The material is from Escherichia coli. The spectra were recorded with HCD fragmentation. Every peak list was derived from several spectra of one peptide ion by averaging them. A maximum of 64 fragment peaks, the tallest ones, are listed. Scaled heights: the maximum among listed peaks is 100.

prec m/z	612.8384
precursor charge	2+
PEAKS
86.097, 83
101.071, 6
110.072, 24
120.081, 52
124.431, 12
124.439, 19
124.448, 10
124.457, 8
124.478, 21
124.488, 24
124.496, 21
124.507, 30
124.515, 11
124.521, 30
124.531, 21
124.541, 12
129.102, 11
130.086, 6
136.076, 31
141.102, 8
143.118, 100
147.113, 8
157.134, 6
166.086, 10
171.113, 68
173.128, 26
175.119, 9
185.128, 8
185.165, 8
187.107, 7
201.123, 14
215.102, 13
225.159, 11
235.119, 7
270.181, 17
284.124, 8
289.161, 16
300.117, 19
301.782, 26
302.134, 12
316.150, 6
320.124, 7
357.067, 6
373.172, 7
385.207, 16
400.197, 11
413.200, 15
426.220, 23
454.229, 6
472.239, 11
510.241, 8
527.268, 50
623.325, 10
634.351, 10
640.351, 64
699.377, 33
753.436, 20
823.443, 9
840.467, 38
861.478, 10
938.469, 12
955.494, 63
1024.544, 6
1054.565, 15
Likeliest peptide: GLVDSILTHRN, 99%
PTMs: none
Elemental formula: C52H89N17O17
Intensity explained: 57%
Order taken from the database: G1-L2, R10-N11
Fragment annotation:
143.118: a2
86.097: Imm-L/I
171.113: b2
640.351: y5
955.494: y8
527.268: y4
840.467: y7
173.128: int(SI-CO)
110.072: Imm-H
426.220: y3
753.436: y6
270.181: b3
385.207: b4
289.161: y2
1054.565: y9
201.123: int(SI)
215.102: int(VD)
302.134: int(VDS)
938.469: y8-NH3
472.239: b5
623.325: y5-NH3
823.443: y7-NH3
510.241: y4-NH3
284.124: int(VDS-H2O)
187.107: int(VD-CO)
454.229: b5-H2O
316.150: int(DSI)